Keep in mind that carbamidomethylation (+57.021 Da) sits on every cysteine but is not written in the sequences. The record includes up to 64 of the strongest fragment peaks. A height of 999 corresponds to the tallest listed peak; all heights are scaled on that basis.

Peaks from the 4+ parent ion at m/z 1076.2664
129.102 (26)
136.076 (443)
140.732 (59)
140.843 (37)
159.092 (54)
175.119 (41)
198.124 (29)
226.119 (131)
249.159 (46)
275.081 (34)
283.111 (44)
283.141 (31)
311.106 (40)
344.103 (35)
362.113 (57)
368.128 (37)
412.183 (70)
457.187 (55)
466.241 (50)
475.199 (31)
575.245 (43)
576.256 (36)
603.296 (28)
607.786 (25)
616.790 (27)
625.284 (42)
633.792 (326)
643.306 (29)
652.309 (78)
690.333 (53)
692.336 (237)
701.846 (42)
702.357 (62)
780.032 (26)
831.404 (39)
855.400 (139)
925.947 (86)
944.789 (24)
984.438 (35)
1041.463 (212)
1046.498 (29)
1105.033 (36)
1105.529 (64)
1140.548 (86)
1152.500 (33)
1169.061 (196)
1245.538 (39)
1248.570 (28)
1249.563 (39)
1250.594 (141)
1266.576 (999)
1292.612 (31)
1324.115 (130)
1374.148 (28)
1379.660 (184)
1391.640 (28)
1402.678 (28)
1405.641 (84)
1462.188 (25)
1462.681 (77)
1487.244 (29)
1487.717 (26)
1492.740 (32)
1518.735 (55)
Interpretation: CNSIKVEGGTWAVYERPNFAGYM[Oxidation]YILPQGEYPEYQR (very high, 99%)
Error: +8.8 ppm | Bonds covered: 25 of 35 | Protein match: Gamma-crystallin S (CRYGS, P22914) | Position in protein: 37-72 | Organism: Homo sapiens | Precursor neutral mass: 4301.036 Da
Identified fragments: {"y1 +R": 175.119, "y3 +YQ": 466.241, "y5 +PE": 692.336, "y6 +Y": 855.400, "y7 +E": 984.438, "y8 +G": 1041.463, "y10 +PQ": 1266.576, "y10²⁺": 633.792, "y11 +L": 1379.660, "y11²⁺": 690.333, "y12 +I": 1492.740, "b2 +CN": 275.081, "b3 +S": 362.113, "b4 +I": 475.199, "b5 +K": 603.296, "b6 +V": 702.357, "b7 +E": 831.404, "b10 +GGT": 1046.498, "b11²⁺ +W": 616.790, "b12²⁺ +A": 652.309, "b13 +V": 1402.678, "b13²⁺": 701.846, "b16²⁺ +YER": 925.947, "b19²⁺ +PNF": 1105.033, "b20²⁺ +A": 1140.548, "b21²⁺ +G": 1169.061, "b22²⁺ +Y": 1250.594, "b23²⁺ +M[Oxidation]": 1324.115, "b24²⁺ +Y": 1405.641, "b25²⁺ +I": 1462.188, "b26²⁺ +L": 1518.735, "y9-NH3": 1152.500, "y9-H2O²⁺": 576.256, "y10-H2O": 1248.570, "y10-NH3²⁺": 625.284, "b3-H2O": 344.103, "b4-H2O": 457.187, "b11-H2O²⁺": 607.786, "b12-H2O²⁺": 643.306, "internal PQ-CO": 198.124, "internal PQ": 226.119, "internal YM[Oxidation]-CO": 283.111, "internal PQG": 283.141, "internal YM[Oxidation]": 311.106, "internal GYM[Oxidation]": 368.128, "internal PQGE": 412.183, "internal PQGEY": 575.245, "imm(Y)": 136.076, "imm(W)": 159.092, "b19²⁺+i": 1105.529, "y10-H2O+i": 1249.563, "b25²⁺+i": 1462.681}

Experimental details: Sample origin: Homo sapiens. Recorded for this sample: material: lens fiber cells; extract: urea-insoluble fraction; lens region: inner nucleus. The proteins had been digested by trypsin. MS/MS on Q Exactive, fragmentation by HCD.